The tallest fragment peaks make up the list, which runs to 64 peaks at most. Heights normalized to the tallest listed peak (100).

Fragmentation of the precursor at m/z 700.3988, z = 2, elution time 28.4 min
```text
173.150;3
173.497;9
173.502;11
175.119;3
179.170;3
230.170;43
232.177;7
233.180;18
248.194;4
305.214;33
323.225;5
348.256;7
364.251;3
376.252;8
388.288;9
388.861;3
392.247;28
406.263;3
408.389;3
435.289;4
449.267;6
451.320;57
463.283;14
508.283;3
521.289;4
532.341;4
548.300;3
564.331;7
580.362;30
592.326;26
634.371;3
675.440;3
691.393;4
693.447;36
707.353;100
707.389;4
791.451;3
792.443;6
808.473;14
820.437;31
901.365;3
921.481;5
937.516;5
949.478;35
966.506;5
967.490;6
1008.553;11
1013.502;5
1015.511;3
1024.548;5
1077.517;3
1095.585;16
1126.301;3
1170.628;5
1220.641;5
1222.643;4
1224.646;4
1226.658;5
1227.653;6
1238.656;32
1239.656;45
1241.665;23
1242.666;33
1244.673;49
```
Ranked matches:
* [+304.2071]-ASEDLEK[+304.2071] (prob. 0.50)
* [+304.2071]-ASEDIEK[+304.2071] (prob. 0.50)
These differ only by I and L, which have the same mass.
Neutral mass: 1398.783 Da
Annotated peaks under the best match: 305.214 is intact tag, 348.256 is a1, 376.252 is b1, 435.289 is a2, 451.320 is y1, 463.283 is b2, 564.331 is a3, 580.362 is y2, 592.326 is b3, 675.440 is y3-18, 691.393 is precursor-18^2+, 693.447 is y3, 707.353 is b4, 791.451 is y4-17, 792.443 is a5, 808.473 is y4, 820.437 is b5, 921.481 is a6, 937.516 is y5, 949.478 is b6, 1024.548 is y6

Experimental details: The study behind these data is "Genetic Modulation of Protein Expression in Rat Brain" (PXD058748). Species: Rattus norvegicus. Recorded for this sample: material: whole brain. The protease used was trypsin. MS/MS on Orbitrap Fusion, fragmentation by HCD.